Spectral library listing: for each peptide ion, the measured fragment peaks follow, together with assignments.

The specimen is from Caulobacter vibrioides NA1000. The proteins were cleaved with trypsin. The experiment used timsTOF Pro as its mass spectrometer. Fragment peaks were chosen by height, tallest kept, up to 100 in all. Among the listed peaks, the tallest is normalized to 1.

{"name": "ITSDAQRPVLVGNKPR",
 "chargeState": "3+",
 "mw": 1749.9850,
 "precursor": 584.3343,
 "moz": [1639.903, 1536.865, 1449.834, 1334.801, 1226.671, 1155.638, 1053.612, 984.606, 979.588, 966.527, 951.370, 939.553, 939.526, 934.457, 912.456, 872.412, 867.461, 839.547, 824.459, 819.458, 815.956, 814.902, 811.971, 811.443, 810.942, 810.459, 797.447, 784.478, 783.436, 774.398, 773.231, 760.425, 754.381, 751.904, 750.476, 750.428, 745.405, 745.275, 744.402, 743.413, 738.309, 726.379, 723.888, 678.398, 673.379, 671.412, 659.895, 632.391, 629.332, 623.423, 616.299, 578.336, 575.323, 571.325, 568.854, 567.767, 558.278, 558.261, 557.228, 549.966, 547.314, 546.633, 545.792, 541.808, 539.720, 534.638, 533.096, 530.208, 520.954, 520.293, 517.227, 515.039, 513.300, 512.964, 506.643, 504.645, 497.283, 494.156, 468.679, 467.196, 460.249, 455.160, 455.137, 446.151, 437.225, 435.743, 433.168, 427.210, 399.189, 381.102, 355.194, 351.155, 310.214, 304.111, 286.104, 284.160, 274.104, 272.175, 269.135, 215.135],
 "I": [0.163, 1.000, 0.170, 0.160, 0.012, 0.012, 0.012, 0.012, 0.015, 0.019, 0.012, 0.048, 0.162, 0.016, 0.014, 0.015, 0.011, 0.017, 0.016, 0.356, 0.017, 0.014, 0.022, 0.037, 0.025, 0.028, 0.020, 0.015, 0.015, 0.021, 0.011, 0.056, 0.017, 0.020, 0.012, 0.019, 0.020, 0.024, 0.013, 0.136, 0.014, 0.016, 0.017, 0.012, 0.021, 0.016, 0.029, 0.026, 0.019, 0.012, 0.018, 0.035, 0.021, 0.137, 0.015, 0.016, 0.024, 0.024, 0.019, 0.016, 0.025, 0.029, 0.025, 0.015, 0.029, 0.069, 0.017, 0.030, 0.018, 0.020, 0.017, 0.014, 0.044, 0.024, 0.019, 0.024, 0.018, 0.013, 0.022, 0.012, 0.013, 0.022, 0.025, 0.015, 0.012, 0.020, 0.015, 0.016, 0.021, 0.025, 0.023, 0.027, 0.020, 0.017, 0.023, 0.015, 0.017, 0.018, 0.019, 0.012],
 "assignment": ["", "y14", "y13", "y12", "", "", "", "", "y9", "", "", "", "", "", "", "", "", "", "", "y15++", "", "", "", "y15-NH3++ 13C", "y15-NH3++", "y15-H2O++", "", "", "", "", "", "y14-NH3++", "b7-H2O", "", "", "", "", "", "", "", "", "", "", "", "", "", "", "y11++", "", "", "b6", "prec-H2O+++", "", "y5", "", "", "", "", "", "", "", "", "", "", "", "", "", "", "", "", "", "", "", "", "", "", "y4-NH3", "", "", "", "", "", "", "", "", "", "", "", "b4-H2O", "", "", "", "PVL internal", "", "", "b3-H2O", "SDA internal", "y2", "", "b2"]}
Confidence: 99%

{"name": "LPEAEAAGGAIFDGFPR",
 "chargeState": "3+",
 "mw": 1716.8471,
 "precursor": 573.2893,
 "moz": [1051.528, 1037.518, 1018.507, 1001.472, 998.493, 983.483, 980.496, 923.485, 867.419, 851.474, 851.437, 849.398, 839.427, 810.406, 796.385, 781.341, 778.373, 768.407, 768.380, 754.350, 754.331, 740.332, 739.388, 738.355, 730.409, 729.419, 726.357, 725.338, 722.423, 721.354, 720.348, 711.359, 708.357, 708.332, 697.342, 683.300, 682.339, 665.291, 642.336, 637.318, 623.297, 612.320, 611.300, 609.335, 609.262, 601.271, 595.292, 592.254, 591.288, 588.364, 583.307, 575.259, 570.289, 570.272, 569.256, 566.291, 556.245, 543.796, 540.264, 540.241, 536.274, 522.306, 522.253, 512.264, 506.272, 499.250, 498.216, 496.203, 485.251, 483.216, 476.262, 471.255, 465.207, 441.249, 439.197, 437.237, 429.213, 427.181, 427.162, 419.239, 416.222, 411.223, 409.215, 402.212, 399.170, 371.685, 370.203, 370.185, 368.155, 330.114, 328.155, 320.115, 312.139, 311.110, 298.123, 284.124, 272.168, 270.127, 255.144, 233.166],
 "I": [0.054, 0.017, 0.016, 0.019, 0.018, 0.017, 0.102, 0.022, 0.376, 0.022, 0.174, 0.045, 0.069, 0.032, 0.241, 0.021, 0.040, 0.018, 0.063, 0.036, 0.118, 0.043, 0.037, 1.000, 0.016, 0.025, 0.022, 0.087, 0.111, 0.046, 0.019, 0.020, 0.046, 0.029, 0.025, 0.083, 0.131, 0.017, 0.020, 0.053, 0.040, 0.047, 0.137, 0.104, 0.030, 0.039, 0.018, 0.017, 0.874, 0.016, 0.048, 0.025, 0.049, 0.027, 0.105, 0.018, 0.017, 0.018, 0.092, 0.026, 0.017, 0.049, 0.021, 0.046, 0.016, 0.025, 0.094, 0.016, 0.016, 0.026, 0.517, 0.026, 0.024, 0.023, 0.032, 0.022, 0.023, 0.167, 0.081, 0.093, 0.018, 0.068, 0.023, 0.043, 0.047, 0.021, 0.017, 0.045, 0.017, 0.023, 0.034, 0.017, 0.028, 0.020, 0.019, 0.022, 0.028, 0.036, 0.066, 0.027],
 "assignment": ["", "", "y10-H2O", "", "", "", "b11", "", "b10", "", "y7", "b10-H2O", "a10", "", "b9", "", "b9-H2O", "", "", "", "", "", "", "y6", "", "", "", "", "", "b8-H2O", "y6-H2O", "", "", "", "", "", "b7", "", "", "", "", "", "b6", "", "", "", "", "", "y5", "", "a6", "", "", "", "PEAEAA internal", "", "", "", "b5", "", "", "", "b5-H2O", "", "", "", "PEAEA internal", "", "", "", "y4", "", "", "", "", "", "", "PEAE internal", "", "y3", "", "b4", "", "y3-NH3", "", "", "", "", "", "", "", "", "", "", "", "", "y2", "", "y2-NH3", ""]}
Confidence: 98%

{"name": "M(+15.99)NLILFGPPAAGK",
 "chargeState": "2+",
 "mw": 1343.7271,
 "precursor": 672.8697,
 "moz": [1132.577, 1115.563, 1028.502, 972.602, 971.561, 955.026, 940.484, 928.107, 914.437, 900.482, 889.436, 883.453, 860.490, 857.485, 855.395, 846.466, 843.502, 820.428, 817.422, 789.431, 785.445, 785.421, 777.406, 762.436, 744.401, 743.382, 730.370, 707.349, 703.383, 702.393, 699.295, 684.417, 684.309, 681.396, 679.359, 677.351, 658.350, 655.381, 651.355, 651.262, 647.312, 643.245, 640.866, 615.646, 614.279, 601.332, 598.353, 597.336, 592.963, 590.312, 585.318, 564.233, 542.899, 542.280, 540.316, 539.245, 538.331, 537.244, 536.205, 534.333, 522.191, 521.288, 513.308, 509.205, 506.243, 499.245, 489.254, 488.287, 488.257, 486.752, 485.223, 472.220, 470.236, 468.322, 461.677, 460.254, 444.921, 443.939, 443.269, 443.234, 437.162, 434.217, 428.202, 412.216, 412.132, 410.237, 406.474, 394.215, 377.167, 375.168, 366.209, 351.203, 340.136, 335.093, 315.156, 314.100, 311.168, 265.164, 262.083, 244.128],
 "I": [0.136, 0.086, 0.128, 0.084, 0.252, 0.157, 0.084, 0.119, 0.324, 0.131, 0.100, 0.152, 0.129, 0.693, 0.084, 0.088, 0.086, 0.303, 0.093, 0.503, 0.207, 0.221, 0.090, 0.097, 0.938, 0.100, 0.114, 0.319, 0.240, 0.100, 0.086, 0.124, 0.093, 0.102, 0.084, 0.103, 0.216, 0.141, 0.091, 0.135, 0.098, 0.088, 0.117, 0.119, 0.133, 0.155, 0.171, 0.917, 0.128, 0.150, 0.084, 0.138, 0.086, 0.093, 0.627, 0.136, 0.174, 0.178, 0.091, 0.091, 0.114, 0.162, 0.122, 0.102, 0.091, 0.088, 0.084, 0.084, 0.198, 0.124, 0.102, 0.093, 0.088, 0.124, 0.105, 0.207, 0.102, 0.136, 0.122, 0.138, 0.091, 0.126, 0.117, 0.084, 0.088, 0.105, 0.128, 0.109, 0.083, 1.000, 0.195, 0.122, 0.100, 0.128, 0.105, 0.102, 0.143, 0.124, 0.604, 0.126],
 "assignment": ["", "", "", "", "", "", "", "", "", "", "", "", "", "y9", "", "", "", "", "", "", "", "", "", "", "y8", "", "", "", "", "", "", "", "", "", "", "", "", "", "", "", "", "", "prec-CH4SO++", "", "", "b5", "", "y7", "", "", "", "", "", "", "y6", "", "", "", "", "", "", "", "", "", "", "", "", "", "b4", "", "", "", "b4-H2O", "", "", "a4", "", "", "y5", "", "", "", "", "", "", "", "", "", "", "b3", "", "", "", "", "", "", "b3-CH4SO", "", "b2", ""]}
Confidence: 99%